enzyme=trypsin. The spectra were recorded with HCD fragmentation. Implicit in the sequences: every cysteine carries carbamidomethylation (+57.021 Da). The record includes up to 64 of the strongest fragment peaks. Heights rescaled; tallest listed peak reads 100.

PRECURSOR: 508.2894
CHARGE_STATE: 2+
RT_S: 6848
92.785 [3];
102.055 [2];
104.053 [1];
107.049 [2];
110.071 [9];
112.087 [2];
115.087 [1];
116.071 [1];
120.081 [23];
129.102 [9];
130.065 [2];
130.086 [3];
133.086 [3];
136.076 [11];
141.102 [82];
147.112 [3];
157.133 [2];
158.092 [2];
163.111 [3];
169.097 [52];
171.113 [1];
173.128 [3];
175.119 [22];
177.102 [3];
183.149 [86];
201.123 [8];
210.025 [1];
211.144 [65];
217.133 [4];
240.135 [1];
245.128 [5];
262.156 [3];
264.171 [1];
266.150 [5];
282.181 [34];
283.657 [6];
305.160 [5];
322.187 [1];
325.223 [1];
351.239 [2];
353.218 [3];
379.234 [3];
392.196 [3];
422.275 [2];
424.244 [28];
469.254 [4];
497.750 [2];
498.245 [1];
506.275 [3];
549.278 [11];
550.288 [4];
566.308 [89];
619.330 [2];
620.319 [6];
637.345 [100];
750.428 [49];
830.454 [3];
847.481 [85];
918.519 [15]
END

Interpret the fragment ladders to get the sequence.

Charge 2+ and m/z 508.2894 put the neutral mass of the precursor at 1014.564 Da.

y ions in order from the C-terminus, measured from water plus a proton (19.018):
y1 175.119: +156.101 = R
y2 322.187: +147.068 = F
y3 469.254: +147.067 = F
y4 566.308: +97.054 = P
y5 637.345: +71.037 = A
y6 750.428: +113.083 = L/I
y7 847.481: +97.053 = P
y8 918.519: +71.038 = A
Spacing between the final y ion and MH+: 97.05 = P

Beginning at a proton (1.007), read the b ions from the N-terminus:
b2 169.097: +168.090 = a gap (could be A + P, in either order)
b3 266.150: +97.053 = P
b4 379.234: +113.084 = L/I

For the matched peptide, PAPLAPFFR, the calculated mass is 1014.565 Da. The ladders do not distinguish L from I.

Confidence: 99%
Annotated peaks: 112.087 imm. R-NH3, 120.081 imm. F, 141.102 a2, 158.092 y1-NH3, 169.097 b2, 175.119 y1, 183.149 internal PL-CO, 211.144 internal PL, 217.133 internal PF-CO, 245.128 internal PF, 266.150 b3, 282.181 internal APL, 283.657 y4^2, 305.160 y2-NH3, 322.187 y2, 351.239 a4, 353.218 internal APLA, 379.234 b4, 392.196 internal PFF, 424.244 y7^2, 469.254 y3, 549.278 y4-NH3, 566.308 y4, 620.319 y5-NH3, 637.345 y5, 750.428 y6, 830.454 y7-NH3, 847.481 y7, 918.519 y8